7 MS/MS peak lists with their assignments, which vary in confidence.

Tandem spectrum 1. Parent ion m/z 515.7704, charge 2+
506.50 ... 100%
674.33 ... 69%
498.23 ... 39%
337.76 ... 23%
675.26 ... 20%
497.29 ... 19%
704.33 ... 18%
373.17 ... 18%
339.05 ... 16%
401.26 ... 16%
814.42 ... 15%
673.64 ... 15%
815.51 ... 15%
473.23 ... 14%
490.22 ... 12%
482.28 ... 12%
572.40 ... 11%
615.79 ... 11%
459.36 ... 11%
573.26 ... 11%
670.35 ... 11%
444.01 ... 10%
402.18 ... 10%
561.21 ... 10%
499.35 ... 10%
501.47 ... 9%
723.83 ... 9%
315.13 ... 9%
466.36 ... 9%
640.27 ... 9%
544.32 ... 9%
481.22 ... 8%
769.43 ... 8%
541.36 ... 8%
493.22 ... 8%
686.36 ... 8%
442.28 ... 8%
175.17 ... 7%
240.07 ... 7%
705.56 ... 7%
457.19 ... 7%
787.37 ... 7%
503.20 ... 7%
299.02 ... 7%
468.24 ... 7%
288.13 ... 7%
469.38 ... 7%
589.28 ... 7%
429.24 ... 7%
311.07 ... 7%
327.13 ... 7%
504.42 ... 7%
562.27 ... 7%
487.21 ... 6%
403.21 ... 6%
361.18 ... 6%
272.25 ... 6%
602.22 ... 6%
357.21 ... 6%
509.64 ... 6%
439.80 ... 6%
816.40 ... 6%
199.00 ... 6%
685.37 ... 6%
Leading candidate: Y(ph)ITEALIK 95%
Molecular formula: C45H76N9O16P
Calculated monoisotopic mass: 1029.5148 Da
Error: +11.1 ppm
Explained intensity: 36%
Precursor neutral mass: 1029.526 Da
Residues whose order the peaks leave open: T3-E4, L6-K8
Identified fragments: 337.76 = y6++, 339.05 = b2-H2O+, 357.21 = b2+, 373.17 = y3+, 444.01 = y4+, 506.50 = precursor-H2O++, 640.27 = b5-H2O+, 674.33 = y6+, 675.26 = y6+ isotope, 769.43 = y7-H2O+, 787.37 = y7+

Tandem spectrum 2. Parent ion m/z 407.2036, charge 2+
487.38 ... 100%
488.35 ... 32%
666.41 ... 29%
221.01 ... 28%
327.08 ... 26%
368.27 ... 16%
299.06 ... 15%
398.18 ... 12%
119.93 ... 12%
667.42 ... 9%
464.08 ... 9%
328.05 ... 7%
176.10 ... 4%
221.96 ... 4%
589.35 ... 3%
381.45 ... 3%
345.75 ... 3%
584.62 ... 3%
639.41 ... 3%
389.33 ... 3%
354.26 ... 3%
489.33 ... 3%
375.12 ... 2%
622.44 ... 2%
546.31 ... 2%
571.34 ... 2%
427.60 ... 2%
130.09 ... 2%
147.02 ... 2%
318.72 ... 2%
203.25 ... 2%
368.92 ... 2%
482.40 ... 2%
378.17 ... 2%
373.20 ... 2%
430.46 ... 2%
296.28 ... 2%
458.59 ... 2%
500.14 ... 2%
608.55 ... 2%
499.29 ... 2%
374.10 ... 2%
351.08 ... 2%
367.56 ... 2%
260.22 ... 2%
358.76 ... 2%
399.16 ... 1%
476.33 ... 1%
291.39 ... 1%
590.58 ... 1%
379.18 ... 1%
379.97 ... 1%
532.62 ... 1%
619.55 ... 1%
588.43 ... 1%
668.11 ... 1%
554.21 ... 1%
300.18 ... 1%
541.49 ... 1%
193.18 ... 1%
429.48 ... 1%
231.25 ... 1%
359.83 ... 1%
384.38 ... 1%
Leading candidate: unidentified
Precursor neutral mass: 812.393 Da

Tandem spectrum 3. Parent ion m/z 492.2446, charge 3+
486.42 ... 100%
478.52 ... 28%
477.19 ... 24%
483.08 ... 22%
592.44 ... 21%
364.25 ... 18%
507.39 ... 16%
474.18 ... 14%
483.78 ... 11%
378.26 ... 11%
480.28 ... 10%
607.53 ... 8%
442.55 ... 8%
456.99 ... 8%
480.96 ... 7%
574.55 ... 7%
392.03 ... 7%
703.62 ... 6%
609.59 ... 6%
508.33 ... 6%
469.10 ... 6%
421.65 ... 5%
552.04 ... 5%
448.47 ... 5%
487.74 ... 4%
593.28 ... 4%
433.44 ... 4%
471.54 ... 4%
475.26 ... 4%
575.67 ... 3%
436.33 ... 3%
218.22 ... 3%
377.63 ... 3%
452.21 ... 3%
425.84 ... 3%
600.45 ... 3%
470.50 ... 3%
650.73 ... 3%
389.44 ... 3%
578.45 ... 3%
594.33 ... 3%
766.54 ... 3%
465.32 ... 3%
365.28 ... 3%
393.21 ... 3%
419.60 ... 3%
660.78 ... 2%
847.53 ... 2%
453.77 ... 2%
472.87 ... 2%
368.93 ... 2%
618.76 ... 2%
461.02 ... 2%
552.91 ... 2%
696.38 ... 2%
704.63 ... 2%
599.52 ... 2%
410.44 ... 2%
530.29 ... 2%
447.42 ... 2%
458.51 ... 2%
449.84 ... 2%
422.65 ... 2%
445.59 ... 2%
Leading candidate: HVQLTS(ph)HRAFAK 50% / HVQLT(ph)SHRAFAK 35% / other 15%
Positional isomers that this scan does not fully resolve.
Precursor neutral mass: 1473.712 Da
Identified fragments for the first candidate: 218.22 = y2+, 436.33 = y4+, 442.55 = b7++, 471.54 = b8-H3PO4++, 478.52 = b4+, 486.42 = precursor-H2O+++, 592.44 = y5+, 593.28 = y5+ isotope

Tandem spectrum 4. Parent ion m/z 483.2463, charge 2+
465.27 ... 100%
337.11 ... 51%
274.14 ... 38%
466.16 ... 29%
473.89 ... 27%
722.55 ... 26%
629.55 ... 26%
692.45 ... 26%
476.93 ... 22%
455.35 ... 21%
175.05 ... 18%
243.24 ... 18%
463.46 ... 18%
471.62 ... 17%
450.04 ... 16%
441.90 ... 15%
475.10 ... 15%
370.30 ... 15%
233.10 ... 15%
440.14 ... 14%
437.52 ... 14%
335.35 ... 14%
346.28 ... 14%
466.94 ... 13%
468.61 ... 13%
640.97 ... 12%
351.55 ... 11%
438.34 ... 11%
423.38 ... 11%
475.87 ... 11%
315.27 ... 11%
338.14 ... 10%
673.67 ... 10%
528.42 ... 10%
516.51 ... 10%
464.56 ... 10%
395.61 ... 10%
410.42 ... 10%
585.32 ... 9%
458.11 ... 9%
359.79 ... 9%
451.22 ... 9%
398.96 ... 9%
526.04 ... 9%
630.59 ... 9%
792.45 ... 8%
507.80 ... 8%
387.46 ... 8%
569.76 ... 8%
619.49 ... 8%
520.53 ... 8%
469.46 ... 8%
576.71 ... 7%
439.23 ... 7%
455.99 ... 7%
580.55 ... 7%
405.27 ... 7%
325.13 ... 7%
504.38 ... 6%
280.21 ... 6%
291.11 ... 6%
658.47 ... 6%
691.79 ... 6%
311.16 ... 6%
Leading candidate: IEETMSVR selected as M+1 55% / other 45%
Precursor neutral mass: 964.478 Da (M+1 peak)
Identified fragments: 175.05 = y1+, 243.24 = b2+, 274.14 = y2+, 473.89 = precursor-H2O++, 722.55 = y6+

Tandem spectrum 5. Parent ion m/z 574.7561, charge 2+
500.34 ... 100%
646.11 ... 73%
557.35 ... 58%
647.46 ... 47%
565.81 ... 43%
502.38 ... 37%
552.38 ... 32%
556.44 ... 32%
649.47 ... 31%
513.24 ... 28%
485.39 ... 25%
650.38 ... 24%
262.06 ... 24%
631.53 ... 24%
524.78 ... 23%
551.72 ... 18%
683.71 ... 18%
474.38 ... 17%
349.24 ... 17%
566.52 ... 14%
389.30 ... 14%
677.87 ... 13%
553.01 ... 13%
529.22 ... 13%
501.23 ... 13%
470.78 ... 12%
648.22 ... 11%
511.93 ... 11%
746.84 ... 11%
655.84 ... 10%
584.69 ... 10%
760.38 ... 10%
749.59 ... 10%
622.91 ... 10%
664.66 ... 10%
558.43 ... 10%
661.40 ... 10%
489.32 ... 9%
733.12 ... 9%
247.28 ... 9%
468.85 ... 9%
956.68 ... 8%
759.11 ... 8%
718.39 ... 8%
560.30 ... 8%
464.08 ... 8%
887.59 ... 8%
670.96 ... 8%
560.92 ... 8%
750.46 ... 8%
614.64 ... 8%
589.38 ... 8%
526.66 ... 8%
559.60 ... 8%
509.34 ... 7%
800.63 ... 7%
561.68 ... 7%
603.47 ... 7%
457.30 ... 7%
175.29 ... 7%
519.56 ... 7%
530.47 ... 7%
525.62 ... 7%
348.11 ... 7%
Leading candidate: IFKLHS(ph)S(ph)R selected as M+1 80% / other 20%
Precursor neutral mass: 1147.498 Da (M+1 peak)
Identified fragments: 175.29 = y1+, 389.30 = b3+, 485.39 = b4-NH3+, 502.38 = b4+, 646.11 = y4+, 661.40 = y5-H3PO4+, 759.11 = y5+

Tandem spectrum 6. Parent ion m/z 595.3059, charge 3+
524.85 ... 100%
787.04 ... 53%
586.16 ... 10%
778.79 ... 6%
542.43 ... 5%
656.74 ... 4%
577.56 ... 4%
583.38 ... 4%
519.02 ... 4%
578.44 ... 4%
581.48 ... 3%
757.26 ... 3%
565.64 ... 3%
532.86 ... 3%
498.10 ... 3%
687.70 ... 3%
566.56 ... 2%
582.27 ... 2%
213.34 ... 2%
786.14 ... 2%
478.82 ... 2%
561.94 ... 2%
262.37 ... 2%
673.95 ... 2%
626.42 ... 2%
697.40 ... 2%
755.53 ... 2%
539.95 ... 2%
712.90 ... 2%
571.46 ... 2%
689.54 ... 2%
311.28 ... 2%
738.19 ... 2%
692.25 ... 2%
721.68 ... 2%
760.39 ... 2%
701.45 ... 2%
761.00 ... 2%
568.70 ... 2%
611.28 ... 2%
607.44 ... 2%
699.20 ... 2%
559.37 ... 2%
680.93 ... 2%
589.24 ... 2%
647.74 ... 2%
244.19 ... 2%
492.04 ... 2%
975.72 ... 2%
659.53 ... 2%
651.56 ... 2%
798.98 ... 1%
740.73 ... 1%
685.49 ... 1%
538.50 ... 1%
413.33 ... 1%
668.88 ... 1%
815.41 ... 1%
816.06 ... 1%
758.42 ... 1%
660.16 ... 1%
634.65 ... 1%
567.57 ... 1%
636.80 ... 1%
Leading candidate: no reliable match
Precursor neutral mass: 1782.896 Da

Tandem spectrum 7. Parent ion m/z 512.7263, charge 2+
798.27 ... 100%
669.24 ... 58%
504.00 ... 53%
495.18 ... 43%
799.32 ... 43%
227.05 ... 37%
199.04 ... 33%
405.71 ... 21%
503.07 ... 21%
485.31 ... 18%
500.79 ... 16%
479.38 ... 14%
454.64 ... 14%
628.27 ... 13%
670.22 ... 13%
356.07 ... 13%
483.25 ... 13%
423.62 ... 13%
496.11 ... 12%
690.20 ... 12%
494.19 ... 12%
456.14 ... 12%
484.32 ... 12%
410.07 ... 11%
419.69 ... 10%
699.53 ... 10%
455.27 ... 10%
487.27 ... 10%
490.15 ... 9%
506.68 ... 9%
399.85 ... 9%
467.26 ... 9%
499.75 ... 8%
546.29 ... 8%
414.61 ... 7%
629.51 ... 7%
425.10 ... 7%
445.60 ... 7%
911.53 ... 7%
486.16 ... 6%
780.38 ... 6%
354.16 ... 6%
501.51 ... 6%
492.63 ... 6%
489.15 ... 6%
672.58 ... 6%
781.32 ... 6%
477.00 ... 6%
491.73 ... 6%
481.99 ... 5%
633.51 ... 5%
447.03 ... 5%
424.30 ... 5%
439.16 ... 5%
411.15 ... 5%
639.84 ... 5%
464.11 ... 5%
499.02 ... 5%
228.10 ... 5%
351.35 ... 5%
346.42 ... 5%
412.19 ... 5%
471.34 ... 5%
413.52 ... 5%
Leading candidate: LLQS(ph)Y(ph)LK 99%
Molecular formula: C41H71N9O17P2
Calculated monoisotopic mass: 1023.4443 Da
Error: -6.1 ppm
Explained intensity: 38%
Precursor neutral mass: 1023.438 Da
Residues whose order the peaks leave open: Q3-S4, Y5-K7
Identified fragments: 199.04 = a2+, 227.05 = b2+, 399.85 = y5++, 424.30 = b4-H3PO4+, 456.14 = y6++, 494.19 = a4+, 503.07 = y3+, 504.00 = precursor-H2O++, 780.38 = b6-H3PO4+, 798.27 = y5+, 799.32 = y5+ isotope

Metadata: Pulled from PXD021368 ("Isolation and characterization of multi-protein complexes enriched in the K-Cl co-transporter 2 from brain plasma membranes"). The sample derives from Mus musculus. Plasma membrane fraction, Kcc2 antibody or IgG immunoprecipitation on Protein G beads, BN-PAGE or SDS-PAGE, in-gel trypsin digestion, nano C18 reverse-phase LC-MS/MS on LTQ Orbitrap Velos. Note that the instrument was LTQ Orbitrap Velos. Fragment m/z values are accurate only to about 0.5.